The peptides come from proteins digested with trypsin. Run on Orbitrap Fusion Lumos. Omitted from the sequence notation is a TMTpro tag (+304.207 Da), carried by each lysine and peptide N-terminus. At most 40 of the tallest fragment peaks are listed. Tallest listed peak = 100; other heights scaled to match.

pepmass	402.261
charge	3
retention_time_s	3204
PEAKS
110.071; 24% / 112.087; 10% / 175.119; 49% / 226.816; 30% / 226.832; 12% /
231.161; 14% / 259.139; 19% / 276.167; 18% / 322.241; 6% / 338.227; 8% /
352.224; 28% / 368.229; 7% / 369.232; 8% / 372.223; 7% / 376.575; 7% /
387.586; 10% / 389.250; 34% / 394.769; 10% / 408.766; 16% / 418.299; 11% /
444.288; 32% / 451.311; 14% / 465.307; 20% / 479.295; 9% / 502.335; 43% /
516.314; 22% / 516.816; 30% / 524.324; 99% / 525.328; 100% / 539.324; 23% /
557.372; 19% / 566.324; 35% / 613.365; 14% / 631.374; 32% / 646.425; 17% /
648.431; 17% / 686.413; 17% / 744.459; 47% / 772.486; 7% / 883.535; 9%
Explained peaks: 175.12 -> y1 +R; 276.17 -> y2 +T; 389.25 -> y3 +L; 502.34 -> y4 +I; 631.37 -> y5 +E; 744.46 -> y6 +L; 231.16 -> b1^2 +R; 352.22 -> b3^2 +LE; 408.77 -> b4^2 +I; 465.31 -> b5^2 +L; 259.14 -> y2-NH3; 372.22 -> y3-NH3; 613.37 -> y5-H2O; 557.37 -> b2-NH3; 686.41 -> b3-NH3; 112.09 -> immonium R-NH3
Candidate peptides: {"RLEILTR": "99%"}
Chemical formula: C47[13C]7H98N14[15N]2O14
Explained intensity: 41%
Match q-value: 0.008
Precursor neutral mass: 1203.761 Da
Residues the ladder does not order: none